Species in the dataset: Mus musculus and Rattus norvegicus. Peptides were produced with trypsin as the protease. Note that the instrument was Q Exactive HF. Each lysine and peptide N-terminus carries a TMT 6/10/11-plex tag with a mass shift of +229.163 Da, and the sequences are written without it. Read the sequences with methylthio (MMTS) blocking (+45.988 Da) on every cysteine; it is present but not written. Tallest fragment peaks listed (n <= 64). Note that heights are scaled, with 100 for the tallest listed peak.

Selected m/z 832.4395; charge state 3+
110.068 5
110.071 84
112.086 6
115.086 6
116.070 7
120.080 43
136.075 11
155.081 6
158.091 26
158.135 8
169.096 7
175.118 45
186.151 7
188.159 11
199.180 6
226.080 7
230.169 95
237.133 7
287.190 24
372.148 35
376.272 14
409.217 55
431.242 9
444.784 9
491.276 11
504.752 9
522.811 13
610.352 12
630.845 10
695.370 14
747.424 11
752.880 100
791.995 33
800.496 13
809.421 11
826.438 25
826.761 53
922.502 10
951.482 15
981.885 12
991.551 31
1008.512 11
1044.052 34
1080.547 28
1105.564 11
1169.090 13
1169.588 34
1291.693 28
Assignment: GGSKQQSEEDLLLQDFSR [high]
Explained intensity: 56% | Bonds covered: 10 of 17 | Order taken from the database: G2-S3, K4-Q6, S7-E8, Q14-D15, F16-S17
Fragment assignments:
mz,ion
112.09,imm R-NH3
120.08,imm F
158.09,y1-NH3
175.12,y1
230.17,whole tag
287.19,b1
409.22,y3
431.24,b3
522.81,b6++
630.85,b8++
695.37,b9++
752.88,b10++
809.42,b11++
826.44,precursor-H2O+++
826.76,precursor-NH3+++
922.50,b13++
991.55,y8
1044.05,b15++
Probable second peptide in the scan: GFGFGQGAGALVHSE, charge 2, m/z 831.92; its peaks: y3 372.15, b3 491.28, b8 951.48, b12 1291.69